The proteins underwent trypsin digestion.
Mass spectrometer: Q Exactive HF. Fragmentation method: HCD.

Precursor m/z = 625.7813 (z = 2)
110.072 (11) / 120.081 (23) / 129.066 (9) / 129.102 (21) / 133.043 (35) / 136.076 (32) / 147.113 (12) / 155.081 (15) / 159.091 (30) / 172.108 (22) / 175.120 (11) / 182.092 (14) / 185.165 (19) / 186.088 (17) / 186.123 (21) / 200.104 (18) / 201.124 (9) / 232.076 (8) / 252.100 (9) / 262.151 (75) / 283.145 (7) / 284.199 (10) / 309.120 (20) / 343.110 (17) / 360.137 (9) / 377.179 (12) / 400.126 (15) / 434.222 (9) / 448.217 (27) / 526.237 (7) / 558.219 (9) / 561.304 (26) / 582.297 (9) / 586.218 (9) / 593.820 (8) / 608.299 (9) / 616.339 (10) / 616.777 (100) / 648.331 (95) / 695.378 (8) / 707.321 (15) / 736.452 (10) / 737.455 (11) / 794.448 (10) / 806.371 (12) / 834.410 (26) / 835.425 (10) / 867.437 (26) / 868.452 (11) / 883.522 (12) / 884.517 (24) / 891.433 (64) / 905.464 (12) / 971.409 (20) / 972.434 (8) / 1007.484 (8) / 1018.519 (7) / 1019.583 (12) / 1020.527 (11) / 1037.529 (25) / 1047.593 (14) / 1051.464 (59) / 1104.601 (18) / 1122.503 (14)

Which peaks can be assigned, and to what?
175.120 y1+ +R | 262.151 y2+ +S | 377.179 y3+ +D | 448.217 y4+ +A | 561.304 y5+ +L | 648.331 y6+ +S | 834.410 y7+ +W | 891.433 y8+ +G | 1051.464 y9+ +C[Carbamidomethyl] | 526.237 y9++ | 1122.503 y10+ +A | 200.104 b2+ +QA | 360.137 b3+ +C[Carbamidomethyl] | 182.092 b2-H2O+ | 343.110 b3-NH3+ | 400.126 b4-NH3+ | 971.409 b9-H2O+ | 172.108 a2+ | 616.777 precursor-H2O++ | 201.124 internal-SL | 232.076 internal-AC[Carbamidomethyl] | 133.043 imm C(cam) | 159.091 imm W

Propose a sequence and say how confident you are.
  QAC[Carbamidomethyl]GWSLADSR - 99%

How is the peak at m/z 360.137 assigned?
Ion: b3+. m/z: 360.137. Corresponds to the first 3 residues (QAC), charge 1+.

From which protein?
Solute carrier family 22 member 3 (SMAX5B_000081, A0A2U9CWV1), residues 60 to 70 (shared; other genes: 3).